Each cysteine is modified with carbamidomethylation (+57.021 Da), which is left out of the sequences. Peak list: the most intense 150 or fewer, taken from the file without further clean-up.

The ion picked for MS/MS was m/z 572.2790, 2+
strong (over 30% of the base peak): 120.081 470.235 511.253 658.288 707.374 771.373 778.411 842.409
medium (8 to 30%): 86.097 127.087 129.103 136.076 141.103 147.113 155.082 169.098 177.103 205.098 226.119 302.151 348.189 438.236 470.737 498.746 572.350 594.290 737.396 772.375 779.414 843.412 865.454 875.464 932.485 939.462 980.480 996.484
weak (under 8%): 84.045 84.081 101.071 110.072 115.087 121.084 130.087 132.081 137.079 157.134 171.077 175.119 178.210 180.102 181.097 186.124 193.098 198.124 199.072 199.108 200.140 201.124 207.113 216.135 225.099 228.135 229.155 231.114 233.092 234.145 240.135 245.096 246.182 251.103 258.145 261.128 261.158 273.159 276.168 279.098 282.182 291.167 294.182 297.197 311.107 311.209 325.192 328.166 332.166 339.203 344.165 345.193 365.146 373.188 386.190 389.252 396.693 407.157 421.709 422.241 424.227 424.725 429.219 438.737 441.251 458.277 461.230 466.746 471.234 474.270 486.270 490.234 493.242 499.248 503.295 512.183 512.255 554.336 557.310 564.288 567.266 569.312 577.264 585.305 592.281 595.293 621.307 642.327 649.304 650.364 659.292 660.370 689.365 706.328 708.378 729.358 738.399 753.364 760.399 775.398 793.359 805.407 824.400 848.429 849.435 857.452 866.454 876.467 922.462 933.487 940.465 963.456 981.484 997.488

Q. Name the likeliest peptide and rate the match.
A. FGPALM(+15.99)YGGSK (99%)

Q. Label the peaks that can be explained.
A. 84.081 (immonium K-NH3), 86.097 (immonium L/I), 120.081 (immonium F), 121.084 (immonium F isotope), 127.087 (internal-GP-CO), 129.103 (y_1-H2O), 130.087 (y_1-NH3), 136.076 (immonium Y), 137.079 (immonium Y isotope), 141.103 (internal-PA-CO), 147.113 (y_1), 155.082 (internal-GP), 169.098 (internal-PA), 177.103 (a_2), 205.098 (b_2), 216.135 (y_2-H2O), 226.119 (internal-GPA), 234.145 (y_2), 261.128 (internal-LM(+15.99)), 273.159 (y_3-H2O), 282.182 (internal-PAL), 291.167 (y_3), 302.151 (b_3), 311.107 (internal-M(+15.99)Y), 332.166 (internal-ALM(+15.99)), 339.203 (internal-GPAL), 345.193 (a_4), 348.189 (y_4), 365.146 (internal-YGGS), 373.188 (b_4), 386.190 (y_7++), 421.709 (y_8++), 429.219 (internal-PALM(+15.99)), 438.236 (y_9-CH4SO++), 438.737 (y_9-CH4SO++ isotope), 458.277 (a_5), 461.230 (y_9-H2O++), 466.746 (y_10-CH4SO++), 470.235 (y_9++), 470.737 (y_9++ isotope), 471.234 (y_9++ 2nd isotope), 486.270 (b_5), 490.234 (y_10-NH3++), 493.242 (y_5-H2O), 498.746 (y_10++), 499.248 (y_10++ isotope), 511.253 (y_5), 512.255 (y_5 isotope), 569.312 (b_6-CH4SO), 592.281 (internal-PALM(+15.99)Y), 594.290 (y_6-CH4SO), 595.293 (y_6-CH4SO isotope), 649.304 (internal-PALM(+15.99)YG), 658.288 (y_6), 659.292 (y_6 isotope), 707.374 (y_7-CH4SO), 708.378 (y_7-CH4SO isotope), 753.364 (y_7-H2O), 771.373 (y_7), 772.375 (y_7 isotope), 778.411 (y_8-CH4SO), 779.414 (y_8-CH4SO isotope), 824.400 (y_8-H2O), 842.409 (y_8), 843.412 (y_8 isotope), 875.464 (y_9-CH4SO), 876.467 (y_9-CH4SO isotope), 932.485 (y_10-CH4SO), 933.487 (y_10-CH4SO isotope), 939.462 (y_9), 940.465 (y_9 isotope), 996.484 (y_10), 997.488 (y_10 isotope)

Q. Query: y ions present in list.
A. y1, y2, y3, y4, y5, y6, y7, y8, y9 and y10.

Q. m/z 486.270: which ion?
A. The signal at m/z 486.270 is annotated b_5: the first 5 residues (FGPAL), charge 1+.

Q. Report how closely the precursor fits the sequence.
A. Referenced to the computed m/z of 572.2788, the error is +0.4 ppm.